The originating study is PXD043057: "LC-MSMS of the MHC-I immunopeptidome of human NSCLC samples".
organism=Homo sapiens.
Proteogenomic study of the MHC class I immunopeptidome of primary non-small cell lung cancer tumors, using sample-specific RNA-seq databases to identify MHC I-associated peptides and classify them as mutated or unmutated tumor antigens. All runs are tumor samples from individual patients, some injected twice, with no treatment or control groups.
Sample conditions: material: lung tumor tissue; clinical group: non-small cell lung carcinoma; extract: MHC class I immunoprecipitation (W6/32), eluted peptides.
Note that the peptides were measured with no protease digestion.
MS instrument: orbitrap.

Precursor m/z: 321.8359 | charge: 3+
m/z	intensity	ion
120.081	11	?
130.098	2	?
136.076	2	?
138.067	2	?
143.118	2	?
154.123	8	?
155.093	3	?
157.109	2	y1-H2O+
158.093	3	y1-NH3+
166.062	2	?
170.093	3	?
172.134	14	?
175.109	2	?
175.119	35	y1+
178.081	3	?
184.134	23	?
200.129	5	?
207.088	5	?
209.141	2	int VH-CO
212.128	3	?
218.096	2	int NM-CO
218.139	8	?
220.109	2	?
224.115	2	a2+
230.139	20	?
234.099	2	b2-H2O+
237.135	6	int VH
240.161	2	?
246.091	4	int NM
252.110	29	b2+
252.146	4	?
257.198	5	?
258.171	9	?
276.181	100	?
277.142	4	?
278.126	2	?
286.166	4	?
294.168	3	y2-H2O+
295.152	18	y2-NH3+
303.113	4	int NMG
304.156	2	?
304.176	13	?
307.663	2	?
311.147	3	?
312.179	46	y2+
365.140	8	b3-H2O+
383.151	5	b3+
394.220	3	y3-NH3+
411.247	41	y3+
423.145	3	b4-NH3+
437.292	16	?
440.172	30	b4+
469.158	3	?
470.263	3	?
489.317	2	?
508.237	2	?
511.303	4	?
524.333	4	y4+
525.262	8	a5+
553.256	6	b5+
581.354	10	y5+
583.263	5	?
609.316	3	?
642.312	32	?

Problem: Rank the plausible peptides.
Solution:
#1 HNMGIVHR	0.99

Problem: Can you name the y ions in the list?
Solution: y1, y2, y3, y4 and y5.

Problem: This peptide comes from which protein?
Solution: Eukaryotic translation initiation factor 2-alpha kinase 1 (EIF2AK1, Q9BQI3), residues 434 to 441.

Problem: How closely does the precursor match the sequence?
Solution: The deviation from the calculated m/z of 321.8362 is -1.0 ppm.